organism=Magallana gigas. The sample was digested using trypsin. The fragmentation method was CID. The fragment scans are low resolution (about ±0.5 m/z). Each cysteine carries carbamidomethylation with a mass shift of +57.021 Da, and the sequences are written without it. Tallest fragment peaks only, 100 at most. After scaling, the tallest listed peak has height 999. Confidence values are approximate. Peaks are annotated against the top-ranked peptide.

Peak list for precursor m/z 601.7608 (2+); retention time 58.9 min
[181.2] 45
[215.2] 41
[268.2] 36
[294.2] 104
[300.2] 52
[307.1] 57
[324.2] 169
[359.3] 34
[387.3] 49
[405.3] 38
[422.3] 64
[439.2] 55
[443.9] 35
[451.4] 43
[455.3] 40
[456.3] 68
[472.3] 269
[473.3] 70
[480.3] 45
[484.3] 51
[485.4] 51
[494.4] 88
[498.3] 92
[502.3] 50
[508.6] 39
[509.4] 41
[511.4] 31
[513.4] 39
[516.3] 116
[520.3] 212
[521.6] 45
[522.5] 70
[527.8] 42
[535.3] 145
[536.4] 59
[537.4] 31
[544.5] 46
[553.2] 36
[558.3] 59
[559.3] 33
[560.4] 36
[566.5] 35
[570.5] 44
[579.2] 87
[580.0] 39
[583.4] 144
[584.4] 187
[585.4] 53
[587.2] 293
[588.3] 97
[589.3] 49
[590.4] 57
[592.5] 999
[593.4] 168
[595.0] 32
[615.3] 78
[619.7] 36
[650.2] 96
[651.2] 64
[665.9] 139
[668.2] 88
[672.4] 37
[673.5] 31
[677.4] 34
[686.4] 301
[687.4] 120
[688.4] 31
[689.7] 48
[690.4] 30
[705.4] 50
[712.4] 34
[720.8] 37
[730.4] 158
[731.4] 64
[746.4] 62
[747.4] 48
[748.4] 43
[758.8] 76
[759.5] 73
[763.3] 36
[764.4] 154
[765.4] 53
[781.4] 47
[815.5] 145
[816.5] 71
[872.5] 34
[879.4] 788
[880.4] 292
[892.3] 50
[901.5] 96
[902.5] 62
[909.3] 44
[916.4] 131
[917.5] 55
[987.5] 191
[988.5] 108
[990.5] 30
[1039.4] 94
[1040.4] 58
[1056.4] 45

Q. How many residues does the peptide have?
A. Length: 9 residues.

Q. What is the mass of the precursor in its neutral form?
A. The calculation (m/z − 1.00728) × 2 returns 1201.507 Da.

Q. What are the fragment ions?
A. y2 +FK (294.2), y3 +Q (422.3), y4 +L (535.3), y6 +ND (764.4), y7 +D (879.4), y8 +C (1039.4), y8^2 (520.3), b2 +YC (324.2), b3 +D (439.2), b4 +N (553.2), b5 +D (668.2), b6 +L (781.4), b7 +Q (909.3), b8 +F (1056.4), y6-H2O (746.4), b6-H2O (763.3), b7-NH3 (892.3), b5-H2O or y5 (650.2), precursor-H2O^2 (592.5), y4 M+1 (536.4), y6 M+1 (765.4), y7 M+1 (880.4), y8 M+1 (1040.4)

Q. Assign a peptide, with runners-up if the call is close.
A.
1. YCDNDLQFK, secure